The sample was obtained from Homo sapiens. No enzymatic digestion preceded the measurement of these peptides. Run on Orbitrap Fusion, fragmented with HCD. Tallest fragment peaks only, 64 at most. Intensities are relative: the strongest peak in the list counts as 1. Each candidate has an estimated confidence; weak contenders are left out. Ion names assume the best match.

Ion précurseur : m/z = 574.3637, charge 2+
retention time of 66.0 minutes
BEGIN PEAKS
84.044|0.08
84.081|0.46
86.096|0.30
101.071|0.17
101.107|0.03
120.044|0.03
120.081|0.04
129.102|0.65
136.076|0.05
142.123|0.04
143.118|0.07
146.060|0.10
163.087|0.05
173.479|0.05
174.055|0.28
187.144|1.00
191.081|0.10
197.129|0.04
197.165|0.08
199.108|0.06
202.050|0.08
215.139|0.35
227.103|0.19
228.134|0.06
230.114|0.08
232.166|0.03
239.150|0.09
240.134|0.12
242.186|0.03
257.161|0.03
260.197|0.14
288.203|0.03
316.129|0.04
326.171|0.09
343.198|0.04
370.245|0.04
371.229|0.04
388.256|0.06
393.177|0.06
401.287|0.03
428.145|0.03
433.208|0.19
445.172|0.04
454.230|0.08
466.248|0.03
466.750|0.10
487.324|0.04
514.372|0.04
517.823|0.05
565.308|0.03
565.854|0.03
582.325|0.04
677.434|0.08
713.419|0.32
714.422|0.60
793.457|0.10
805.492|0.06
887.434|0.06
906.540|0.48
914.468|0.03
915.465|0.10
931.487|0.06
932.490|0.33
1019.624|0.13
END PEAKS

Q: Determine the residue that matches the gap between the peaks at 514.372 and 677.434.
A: The gap comes to 163.062. The residue that fits is tyrosine (Y), residue mass 163.063.

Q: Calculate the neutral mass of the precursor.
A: It is 1146.713 Da, since (m/z − 1.00728) × 2 gives that value.

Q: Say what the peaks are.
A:
906.540	y7
84.081	immonium K-NH3
86.096	immonium L/I
101.071	immonium Q
1019.624	y8
677.434	y5
84.044	immonium Q-NH3
805.492	y6
136.076	immonium Y
514.372	y4
288.203	y2
242.186	b2
101.107	a1
565.854	parent-NH3++
401.287	y3

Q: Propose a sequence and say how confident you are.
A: KITQYLIRI
Posterior probability: 0.99

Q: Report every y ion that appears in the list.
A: y2, y3, y4, y5, y6, y7 and y8.

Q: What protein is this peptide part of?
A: Protein MAK16 homolog (MAK16, Q9BXY0), residues 115 to 123.

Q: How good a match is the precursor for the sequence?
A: Using the theoretical m/z of 574.3635, one obtains an error of +0.3 ppm.

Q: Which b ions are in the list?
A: b2.